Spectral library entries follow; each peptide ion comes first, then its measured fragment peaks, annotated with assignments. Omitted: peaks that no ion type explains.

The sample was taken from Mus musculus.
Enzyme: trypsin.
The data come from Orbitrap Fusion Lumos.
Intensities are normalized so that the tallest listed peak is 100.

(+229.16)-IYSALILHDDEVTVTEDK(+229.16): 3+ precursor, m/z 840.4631
	(230.171,59) cleaved tag
	(251.151,11) int(LH)
	(253.094,20) int(HD)
	(315.260,11) a1
	(343.255,18) b1
	(366.178,5) int(LHD)
	(368.121,16) int(HDD)
	(376.277,48) y1
	(481.205,7) int(LHDD)
	(491.304,15) y2
	(497.164,11) int(HDDE)
	(506.319,11) b2
	(575.341,5) b3-18
	(593.351,22) b3
	(620.347,12) y3
	(628.368,4) b9(2+)
	(636.393,9) a4
	(646.378,9) b4-18
	(664.388,70) b4
	(685.881,13) b10(2+)
	(686.383,15) b10(2+) 13C
	(721.395,29) y4
	(749.478,10) a5
	(750.403,5) b11(2+)
	(750.904,10) b11(2+) 13C
	(777.473,100) b5
	(820.463,12) y5
	(862.562,4) a6
	(890.557,56) b6
	(921.511,18) y6
	(1003.641,19) b7
	(1020.579,6) y7
Confidence: 99%

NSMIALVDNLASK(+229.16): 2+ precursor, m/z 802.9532
	(157.134,7) int(IA-28)
	(174.088,14) a2
	(184.072,9) b2-18
	(185.129,15) int(IA)
	(202.083,40) b2
	(217.137,9) int(MI-28)
	(230.078,7) int(DN)
	(230.171,100) cleaved tag
	(245.132,8) int(MI)
	(305.129,11) a3
	(315.113,31) b3-18
	(316.097,13) b3-17
	(316.170,9) int(MIA)
	(329.147,7) int(VDN)
	(333.124,76) b3
	(376.277,62) y1
	(446.208,15) b4
	(463.309,70) y2
	(500.219,7) b5-17
	(517.245,9) b5
	(534.346,66) y3
	(647.431,21) y4
	(761.474,33) y5
	(876.500,39) y6
	(975.569,29) y7
	(1088.653,15) y8
	(1159.690,17) y9
Confidence: 99%

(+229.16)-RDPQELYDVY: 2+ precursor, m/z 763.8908
	(136.076,60) immonium Y
	(182.081,17) y1
	(226.119,14) int(PQ)
	(230.170,26) cleaved tag
	(279.098,14) int(YD)
	(355.162,18) int(PQE)
	(386.272,14) b1
	(419.717,6) b5-17(2+)
	(428.230,90) b5(2+)
	(468.246,7) int(PQEL)
	(484.273,34) b2-17
	(501.299,47) b2
	(566.304,14) b7(2+)
	(623.818,100) b8(2+)
	(709.384,16) b4-17
	(726.410,8) b4
	(746.337,8) int(PQELYD)
	(827.458,17) a5
	(838.427,30) b5-17
	(855.453,37) b5
	(940.543,8) a6
	(968.538,10) b6
	(1246.627,24) b8
Confidence: 99%

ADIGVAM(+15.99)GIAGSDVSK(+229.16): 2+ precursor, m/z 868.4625
	(228.135,9) int(GVA)
	(230.171,100) cleaved tag
	(276.102,10) int(AM(+15.99)G)
	(286.140,11) int(DIG)
	(318.149,8) int(VAM(+15.99))
	(357.177,16) b4
	(376.276,48) y1
	(456.245,7) b5
	(463.308,48) y2
	(562.377,27) y3
	(677.404,10) y4
	(764.436,11) y5
	(821.458,43) y6
	(892.494,38) y7
	(1062.598,19) y9
	(1145.634,13) y10-64
	(1216.675,13) y11-64
Confidence: 99%